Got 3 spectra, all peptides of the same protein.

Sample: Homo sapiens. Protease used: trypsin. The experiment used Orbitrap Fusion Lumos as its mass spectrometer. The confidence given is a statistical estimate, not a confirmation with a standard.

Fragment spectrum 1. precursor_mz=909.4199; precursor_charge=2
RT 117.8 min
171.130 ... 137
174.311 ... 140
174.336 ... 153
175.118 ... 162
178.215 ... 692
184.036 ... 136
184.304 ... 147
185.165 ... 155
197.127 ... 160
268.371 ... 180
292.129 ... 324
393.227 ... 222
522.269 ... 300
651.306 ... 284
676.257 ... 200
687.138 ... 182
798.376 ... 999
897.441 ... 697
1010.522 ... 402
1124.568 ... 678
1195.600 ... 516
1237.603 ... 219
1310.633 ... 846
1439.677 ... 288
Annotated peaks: 798.376 (y6); 1310.633 (y11); 897.441 (y7); 1124.568 (y9); 1195.600 (y10); 1010.522 (y8); 292.129 (internal YQ); 522.269 (y4); 651.306 (y5); 393.227 (y3); 676.257 (b6-H2O); 175.118 (y1)
Best candidate: ESYQDANLVFEEFAR
Reliability: high

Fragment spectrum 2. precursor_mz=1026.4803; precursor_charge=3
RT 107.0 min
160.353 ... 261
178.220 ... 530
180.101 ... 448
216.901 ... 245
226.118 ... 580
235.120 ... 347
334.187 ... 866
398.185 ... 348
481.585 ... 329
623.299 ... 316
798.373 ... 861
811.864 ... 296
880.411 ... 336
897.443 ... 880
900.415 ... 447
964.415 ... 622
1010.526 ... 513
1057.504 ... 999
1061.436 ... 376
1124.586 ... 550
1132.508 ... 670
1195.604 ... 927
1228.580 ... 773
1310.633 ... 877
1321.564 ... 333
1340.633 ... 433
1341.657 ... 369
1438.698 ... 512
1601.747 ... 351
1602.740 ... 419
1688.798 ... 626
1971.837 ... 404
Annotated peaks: 1057.504 (y18^2); 1195.604 (y10); 897.443 (y7); 1310.633 (y11); 334.187 (b3-CH4SO); 798.373 (y6); 1132.508 (b10); 1688.798 (y14); 964.415 (b8); 226.118 (internal PQ); 1124.586 (y9); 1010.526 (y8); 1438.698 (y12); 900.415 (y15-H2O^2); 1340.633 (y23^2); 1602.740 (y13 isotope); 1601.747 (y13); 398.185 (b3); 235.120 (internal HP); 880.411 (y7-NH3); 623.299 (b5); 811.864 (b14-NH3^2)
Best candidate: LM[Oxidation]HPQPEDPAKESYQDANLVFEEFAR
Reliability: high

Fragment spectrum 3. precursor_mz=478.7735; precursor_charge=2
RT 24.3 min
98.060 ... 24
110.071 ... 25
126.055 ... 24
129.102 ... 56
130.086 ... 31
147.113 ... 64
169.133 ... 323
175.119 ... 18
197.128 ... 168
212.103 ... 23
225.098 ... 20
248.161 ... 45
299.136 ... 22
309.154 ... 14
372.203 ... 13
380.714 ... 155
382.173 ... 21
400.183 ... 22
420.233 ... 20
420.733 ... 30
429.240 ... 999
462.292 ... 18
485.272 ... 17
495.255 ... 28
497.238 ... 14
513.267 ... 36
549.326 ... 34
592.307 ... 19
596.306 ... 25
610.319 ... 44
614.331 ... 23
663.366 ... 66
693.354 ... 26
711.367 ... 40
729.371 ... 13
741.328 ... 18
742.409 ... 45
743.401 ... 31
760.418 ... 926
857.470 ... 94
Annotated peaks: 429.240 (y8^2); 760.418 (y7); 169.133 (a2); 197.128 (b2); 380.714 (y7^2); 857.470 (y8); 663.366 (y6); 147.113 (y1); 129.102 (y1-H2O); 248.161 (y2); 742.409 (y7-H2O); 610.319 (internal PPNSTL); 513.267 (internal PNSTL); 549.326 (y5); 743.401 (y7-NH3); 130.086 (y1-NH3); 495.255 (b5); 596.306 (b6); 212.103 (internal PN); 400.183 (internal PNST); 299.136 (internal PNS); 420.233 (y8-H2O^2); 462.292 (y4); 497.238 (internal PPNST); 309.154 (internal PPN); 372.203 (y7-NH3^2)
Best candidate: VPPNSTLTK
Reliability: high

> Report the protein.
S-arrestin (SAG, P10523).

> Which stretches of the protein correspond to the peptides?
VPPNSTLTK (272-280), LMHPQPEDPAKESYQDANLVFEEFAR (359-384), ESYQDANLVFEEFAR (370-384).

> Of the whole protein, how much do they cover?
9%, that is 35 of 405 residues.